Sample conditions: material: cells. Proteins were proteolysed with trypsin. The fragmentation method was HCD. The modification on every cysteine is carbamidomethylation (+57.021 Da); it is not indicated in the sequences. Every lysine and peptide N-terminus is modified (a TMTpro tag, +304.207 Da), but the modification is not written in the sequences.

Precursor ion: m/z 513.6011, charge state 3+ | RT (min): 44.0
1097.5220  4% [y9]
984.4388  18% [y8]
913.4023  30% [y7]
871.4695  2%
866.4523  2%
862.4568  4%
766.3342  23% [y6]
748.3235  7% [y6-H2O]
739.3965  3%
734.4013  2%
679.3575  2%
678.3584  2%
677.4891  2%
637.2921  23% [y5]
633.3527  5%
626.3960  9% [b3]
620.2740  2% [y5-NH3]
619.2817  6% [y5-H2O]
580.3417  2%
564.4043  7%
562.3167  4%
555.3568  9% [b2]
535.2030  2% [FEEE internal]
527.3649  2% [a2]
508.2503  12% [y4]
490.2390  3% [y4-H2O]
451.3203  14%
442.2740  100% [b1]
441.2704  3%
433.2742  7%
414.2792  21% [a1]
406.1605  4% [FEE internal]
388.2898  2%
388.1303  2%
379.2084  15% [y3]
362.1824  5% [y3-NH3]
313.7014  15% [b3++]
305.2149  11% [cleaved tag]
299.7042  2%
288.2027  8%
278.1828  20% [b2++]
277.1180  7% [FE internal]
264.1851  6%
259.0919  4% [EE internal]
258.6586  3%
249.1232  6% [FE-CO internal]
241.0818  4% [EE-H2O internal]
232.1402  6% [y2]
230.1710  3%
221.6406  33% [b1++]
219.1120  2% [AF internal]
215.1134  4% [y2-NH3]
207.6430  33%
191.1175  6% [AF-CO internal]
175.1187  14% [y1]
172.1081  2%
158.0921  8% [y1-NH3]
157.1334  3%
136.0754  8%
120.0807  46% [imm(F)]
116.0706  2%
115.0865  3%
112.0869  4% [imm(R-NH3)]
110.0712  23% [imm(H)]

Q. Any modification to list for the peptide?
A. Modifications to report: none.

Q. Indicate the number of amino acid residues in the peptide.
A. Its length is 10 residues.

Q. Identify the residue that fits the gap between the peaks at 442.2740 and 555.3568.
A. Measured gap 113.0828 versus residue mass 113.0841: a match to leucine or isoleucine (L/I).

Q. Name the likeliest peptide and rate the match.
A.
  HLAFEEEFGR: almost certain, 99%

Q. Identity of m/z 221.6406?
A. m/z 221.6406 is due to b1++, that is, the first residue (H), charge 2+.

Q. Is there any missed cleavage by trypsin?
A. Zero.

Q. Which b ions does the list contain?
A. b1, b2 and b3.